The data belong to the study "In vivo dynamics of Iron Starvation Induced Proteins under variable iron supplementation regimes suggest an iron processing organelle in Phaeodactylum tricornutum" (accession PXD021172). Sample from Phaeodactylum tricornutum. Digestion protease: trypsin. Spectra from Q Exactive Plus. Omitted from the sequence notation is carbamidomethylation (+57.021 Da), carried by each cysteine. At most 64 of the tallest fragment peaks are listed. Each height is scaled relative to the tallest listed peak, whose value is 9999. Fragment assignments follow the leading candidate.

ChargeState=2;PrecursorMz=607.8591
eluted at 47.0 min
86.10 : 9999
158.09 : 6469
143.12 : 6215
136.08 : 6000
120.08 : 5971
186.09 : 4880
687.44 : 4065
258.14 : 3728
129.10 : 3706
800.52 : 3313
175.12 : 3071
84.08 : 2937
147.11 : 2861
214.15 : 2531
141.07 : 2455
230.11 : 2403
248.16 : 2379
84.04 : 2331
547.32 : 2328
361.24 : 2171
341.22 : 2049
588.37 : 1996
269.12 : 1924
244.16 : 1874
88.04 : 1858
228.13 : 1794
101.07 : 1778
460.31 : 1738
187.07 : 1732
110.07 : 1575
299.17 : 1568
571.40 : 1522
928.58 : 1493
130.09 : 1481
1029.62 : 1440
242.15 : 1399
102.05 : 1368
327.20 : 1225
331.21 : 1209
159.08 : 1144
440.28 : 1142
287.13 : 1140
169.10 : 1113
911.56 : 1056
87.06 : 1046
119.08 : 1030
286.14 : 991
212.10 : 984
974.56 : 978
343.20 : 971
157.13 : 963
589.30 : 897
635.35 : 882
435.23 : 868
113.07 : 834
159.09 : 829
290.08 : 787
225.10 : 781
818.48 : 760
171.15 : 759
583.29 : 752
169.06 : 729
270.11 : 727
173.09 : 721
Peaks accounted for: Q-NH3 immonium (84.04), K-NH3 immonium (84.08), L/I immonium (86.10), a1 (87.06), Q immonium (101.07), y1-H2O (129.10), y1-NH3 (130.09), y1 (147.11), a2 (158.09), b2-NH3 (169.06), b2 (186.09), y2 (248.16), b3-H2O (269.12), b3-NH3 (270.11), b3 (287.13), int(VQV) (327.20), int(QLV) (341.22), int(TQL) (343.20), y3 (361.24), int(LVQV) (440.28), y4 (460.31), y5 (588.37), y6 (687.44), y7 (800.52), y8 (928.58), y9 (1029.62)
Top hit: NATQLVQVLTK (99%)
Theoretical neutral mass: 1213.7030 Da
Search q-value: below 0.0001
From protein: Helicase C-terminal domain-containing protein (PTTT1_LOCUS30320, A0A8J9SZ15)
Residues: 116-126
Neutral mass: 1213.704 Da